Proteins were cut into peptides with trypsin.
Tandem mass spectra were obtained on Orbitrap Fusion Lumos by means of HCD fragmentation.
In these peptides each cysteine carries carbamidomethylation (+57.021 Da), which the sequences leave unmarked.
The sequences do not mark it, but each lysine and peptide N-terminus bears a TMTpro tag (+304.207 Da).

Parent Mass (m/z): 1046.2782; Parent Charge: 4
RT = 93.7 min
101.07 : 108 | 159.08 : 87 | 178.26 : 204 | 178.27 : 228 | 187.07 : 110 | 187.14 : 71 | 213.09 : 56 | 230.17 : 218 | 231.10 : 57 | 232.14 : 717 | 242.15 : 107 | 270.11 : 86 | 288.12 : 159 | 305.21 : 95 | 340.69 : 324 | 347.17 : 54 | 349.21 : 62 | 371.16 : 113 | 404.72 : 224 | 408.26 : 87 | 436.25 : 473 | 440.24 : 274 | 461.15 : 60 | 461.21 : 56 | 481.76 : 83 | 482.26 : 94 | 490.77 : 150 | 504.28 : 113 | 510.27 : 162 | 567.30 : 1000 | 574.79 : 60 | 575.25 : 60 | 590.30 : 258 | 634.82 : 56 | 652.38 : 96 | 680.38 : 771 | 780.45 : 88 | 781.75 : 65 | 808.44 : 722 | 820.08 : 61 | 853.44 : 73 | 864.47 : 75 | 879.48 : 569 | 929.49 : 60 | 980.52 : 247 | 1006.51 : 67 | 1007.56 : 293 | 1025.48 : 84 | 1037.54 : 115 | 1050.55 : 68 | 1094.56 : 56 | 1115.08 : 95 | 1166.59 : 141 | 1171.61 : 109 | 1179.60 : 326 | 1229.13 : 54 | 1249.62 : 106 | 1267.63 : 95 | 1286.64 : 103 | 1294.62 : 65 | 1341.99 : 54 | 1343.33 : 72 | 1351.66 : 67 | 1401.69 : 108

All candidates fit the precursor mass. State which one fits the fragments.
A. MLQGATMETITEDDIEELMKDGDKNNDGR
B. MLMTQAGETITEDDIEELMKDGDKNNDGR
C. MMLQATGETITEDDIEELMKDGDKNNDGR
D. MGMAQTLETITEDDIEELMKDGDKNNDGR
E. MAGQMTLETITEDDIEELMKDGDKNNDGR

Answer: C
Matched ions (b and y): 21 for A, 23 for B, 26 for C, 21 for D and 21 for E.

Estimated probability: 99%
Identified fragments:
101.07 imm. Q
159.08 TG internal
187.07 GE internal
213.09 ET-H2O internal
231.10 ET internal
232.14 y(2)
242.15 LQ internal
270.11 TGE-H2O internal
288.12 TGE internal
305.21 tag ion
347.17 y(3)
408.26 a(1)
436.25 b(1)
461.15 TEDD internal
461.21 y(4)
504.28 y(6)²⁺
567.30 b(2)
575.25 y(5)
590.30 y(8)²⁺
652.38 a(3)
680.38 b(3)
780.45 a(4)
808.44 b(4)
879.48 b(5)
929.49 y(11)²⁺
980.52 b(6)
1007.56 y(6)
1037.54 b(7)
1050.55 y(13)²⁺
1115.08 y(14)²⁺
1166.59 b(8)
1171.61 y(15)²⁺
1179.60 y(8)
1229.13 y(16)²⁺
1249.62 y(28)³⁺
1267.63 b(9)
1286.64 y(17)²⁺
1294.62 y(9)
1401.69 y(19)²⁺